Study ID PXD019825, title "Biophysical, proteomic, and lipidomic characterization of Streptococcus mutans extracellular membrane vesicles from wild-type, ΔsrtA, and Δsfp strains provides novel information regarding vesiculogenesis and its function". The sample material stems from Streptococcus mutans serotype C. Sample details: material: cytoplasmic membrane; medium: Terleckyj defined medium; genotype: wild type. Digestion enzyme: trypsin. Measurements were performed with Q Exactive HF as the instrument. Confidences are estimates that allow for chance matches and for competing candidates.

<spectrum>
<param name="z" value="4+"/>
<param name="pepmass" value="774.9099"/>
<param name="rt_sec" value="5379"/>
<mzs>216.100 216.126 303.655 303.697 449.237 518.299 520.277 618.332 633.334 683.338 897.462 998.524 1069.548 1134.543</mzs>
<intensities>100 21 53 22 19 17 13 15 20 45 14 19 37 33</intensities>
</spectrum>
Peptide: FEKLDIQKLELGQGNNSIATTLYASSQK
P(correct): 0.90
Also possible: none
Modified residues: none; Theoretical neutral mass: 3095.6139 Da; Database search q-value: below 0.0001; Order not fixed by the main ion series: F1-L4, I6-I18, T21-L22, S25-K28
Explained peaks:
216.100 → internal SQ
683.338 → y6
1069.548 → y10
633.334 → b5
449.237 → y4
998.524 → y9
518.299 → b4
897.462 → y8
520.277 → y5